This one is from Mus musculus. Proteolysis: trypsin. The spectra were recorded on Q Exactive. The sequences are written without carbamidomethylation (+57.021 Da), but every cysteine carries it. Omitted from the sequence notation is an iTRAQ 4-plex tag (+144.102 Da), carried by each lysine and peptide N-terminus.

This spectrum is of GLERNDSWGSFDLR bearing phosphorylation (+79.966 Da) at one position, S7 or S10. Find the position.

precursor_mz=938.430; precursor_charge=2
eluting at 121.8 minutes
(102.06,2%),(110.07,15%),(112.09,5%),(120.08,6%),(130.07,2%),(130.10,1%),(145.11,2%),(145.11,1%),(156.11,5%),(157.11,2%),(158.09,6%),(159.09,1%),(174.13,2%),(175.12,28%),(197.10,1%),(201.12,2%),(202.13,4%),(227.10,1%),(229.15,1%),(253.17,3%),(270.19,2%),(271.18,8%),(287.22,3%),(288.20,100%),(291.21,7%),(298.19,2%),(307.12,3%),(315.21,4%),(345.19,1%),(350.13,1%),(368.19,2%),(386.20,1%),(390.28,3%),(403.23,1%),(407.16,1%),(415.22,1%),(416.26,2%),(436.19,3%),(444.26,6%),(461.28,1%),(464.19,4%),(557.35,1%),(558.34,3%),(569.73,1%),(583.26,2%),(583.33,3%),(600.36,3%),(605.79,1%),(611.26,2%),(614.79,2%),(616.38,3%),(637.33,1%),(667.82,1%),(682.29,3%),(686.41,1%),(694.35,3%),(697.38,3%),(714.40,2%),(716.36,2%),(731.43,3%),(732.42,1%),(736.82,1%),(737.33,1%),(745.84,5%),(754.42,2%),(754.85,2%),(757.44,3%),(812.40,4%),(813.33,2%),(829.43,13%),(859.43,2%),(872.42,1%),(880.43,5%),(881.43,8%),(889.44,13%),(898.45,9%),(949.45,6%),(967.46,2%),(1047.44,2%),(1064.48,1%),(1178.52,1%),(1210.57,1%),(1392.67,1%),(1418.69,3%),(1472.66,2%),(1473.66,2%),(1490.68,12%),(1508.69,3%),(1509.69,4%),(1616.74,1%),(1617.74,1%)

It sits on S7: GLERNDS(ph)WGSFDLR. A modification at S7 accounts for y_5 at 637.33, y_6 at 694.35 and y_7 at 880.43, whereas one at S10 does not.

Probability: 0.99
What each peak is: 175.12 -> y_1; 288.20 -> y_2; 403.23 -> y_3; 637.33 -> y_5; 694.35 -> y_6; 880.43 -> y_7; 1047.44 -> y_8; 202.13 -> b_1; 315.21 -> b_2; 444.26 -> b_3; 600.36 -> b_4; 714.40 -> b_5; 829.43 -> b_6; 157.11 -> y_1-H2O; 158.09 -> y_1-NH3; 270.19 -> y_2-H2O; 271.18 -> y_2-NH3; 386.20 -> y_3-NH3; 949.45 -> y_8-H3PO4; 1064.48 -> y_9-H3PO4; 1178.52 -> y_10-H3PO4; 667.82 -> y_11-H3PO4++; 583.33 -> b_4-NH3; 697.38 -> b_5-NH3; 812.40 -> b_6-NH3; 898.45 -> b_7-H3PO4; 611.26 -> b_9-H2O++; 614.79 -> b_10-H3PO4++; 1490.68 -> b_12-H3PO4; 745.84 -> b_12-H3PO4++; 174.13 -> a_1; 287.22 -> a_2; 416.26 -> a_3; 686.41 -> a_5; 889.44 -> precursor-H3PO4++; 350.13 -> SFD internal; 407.16 -> GSFD internal; 102.06 -> imm. E; 112.09 -> imm. R-NH3; 120.08 -> imm. F; 159.09 -> imm. W; 145.11 -> whole tag